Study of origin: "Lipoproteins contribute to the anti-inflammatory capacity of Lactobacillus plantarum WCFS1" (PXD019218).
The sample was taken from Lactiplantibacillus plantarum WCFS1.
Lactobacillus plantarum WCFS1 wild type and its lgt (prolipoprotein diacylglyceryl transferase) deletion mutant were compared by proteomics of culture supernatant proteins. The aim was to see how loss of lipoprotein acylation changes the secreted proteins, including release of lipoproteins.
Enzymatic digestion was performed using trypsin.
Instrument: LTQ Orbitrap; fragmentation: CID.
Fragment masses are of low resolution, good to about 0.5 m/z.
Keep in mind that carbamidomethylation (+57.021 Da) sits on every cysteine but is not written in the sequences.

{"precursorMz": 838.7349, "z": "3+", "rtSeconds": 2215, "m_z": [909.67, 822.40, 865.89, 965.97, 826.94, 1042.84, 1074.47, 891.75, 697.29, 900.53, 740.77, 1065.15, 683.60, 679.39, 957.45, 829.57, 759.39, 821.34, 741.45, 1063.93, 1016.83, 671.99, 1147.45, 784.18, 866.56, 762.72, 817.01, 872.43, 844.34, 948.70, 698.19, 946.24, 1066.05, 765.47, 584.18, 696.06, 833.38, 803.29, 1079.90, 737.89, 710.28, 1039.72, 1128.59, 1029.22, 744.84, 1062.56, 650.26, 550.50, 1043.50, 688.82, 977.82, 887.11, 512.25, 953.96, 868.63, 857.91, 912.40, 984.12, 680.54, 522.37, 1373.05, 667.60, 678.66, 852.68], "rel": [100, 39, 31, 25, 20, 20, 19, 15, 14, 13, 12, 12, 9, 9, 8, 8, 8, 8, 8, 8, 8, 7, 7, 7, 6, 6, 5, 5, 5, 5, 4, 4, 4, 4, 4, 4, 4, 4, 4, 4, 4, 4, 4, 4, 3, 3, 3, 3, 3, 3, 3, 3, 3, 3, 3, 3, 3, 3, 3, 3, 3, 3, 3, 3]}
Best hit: GYFDTLSSYDGTTDASFIAARQK
ID confidence: probable, 90%
Close rivals: n/a
Mods: none | Precursor error: +4.7 ppm | Matched intensity: 57% | Bond coverage: 8 of 22 | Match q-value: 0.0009 | Species: Lactiplantibacillus plantarum
Fragment assignments: {"b5": 584.18, "b6-H2O": 679.39, "b6-H2O isotope": 680.54, "y13 2+": 683.60, "b6": 697.29, "b6 isotope": 698.19, "y14 2+": 740.77, "y15 2+": 822.40, "y16 2+": 865.89, "y17-H2O 2+": 900.53, "y17 2+": 909.67, "y18-NH3 2+ or y18-H2O 2+": 957.45, "y18 2+": 965.97, "b20 2+": 1042.84, "y20-H2O 2+": 1065.15, "y20 2+": 1074.47}